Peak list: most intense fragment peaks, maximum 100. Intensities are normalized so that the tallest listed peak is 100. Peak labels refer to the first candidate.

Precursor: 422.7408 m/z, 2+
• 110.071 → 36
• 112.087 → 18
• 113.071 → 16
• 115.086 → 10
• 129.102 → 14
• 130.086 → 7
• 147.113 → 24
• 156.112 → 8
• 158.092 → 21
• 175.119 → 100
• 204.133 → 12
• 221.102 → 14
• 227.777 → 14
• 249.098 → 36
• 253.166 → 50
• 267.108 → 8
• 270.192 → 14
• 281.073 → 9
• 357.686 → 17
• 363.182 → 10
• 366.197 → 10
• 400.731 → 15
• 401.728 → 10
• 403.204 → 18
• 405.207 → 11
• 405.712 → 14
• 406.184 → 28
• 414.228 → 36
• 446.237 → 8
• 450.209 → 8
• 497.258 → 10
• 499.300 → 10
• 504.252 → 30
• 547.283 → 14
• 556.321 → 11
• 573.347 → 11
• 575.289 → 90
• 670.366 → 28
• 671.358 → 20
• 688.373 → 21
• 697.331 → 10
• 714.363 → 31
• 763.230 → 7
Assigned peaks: y1 = 175.119, y4 = 403.204, y5 = 504.252, y6 = 575.289, y7++ = 366.197, b2 = 270.192, b5 = 499.300, b6 = 556.321, b7 = 670.366, y1-NH3 = 158.092, y7-NH3 = 714.363, y7-NH3++ = 357.686, b2-NH3 = 253.166, p-NH3++ = 414.228, immonium R-NH3 = 112.087
Interpretation: LRATGGNR [almost certain]
Chemical formula: C33H61N15O11
Precursor mass error: -0.5 ppm
Explained intensity: 54%
Cleavages seen: 7 of 7
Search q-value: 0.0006
Protein's organism: Mus musculus
Measured neutral mass: 843.467 Da

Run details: The sample material stems from Mus musculus. Conditions of this sample: strain: PWK/PhJ; material: heart. The sample was digested using trypsin. Spectra were recorded on Orbitrap Exploris 480 using HCD fragmentation.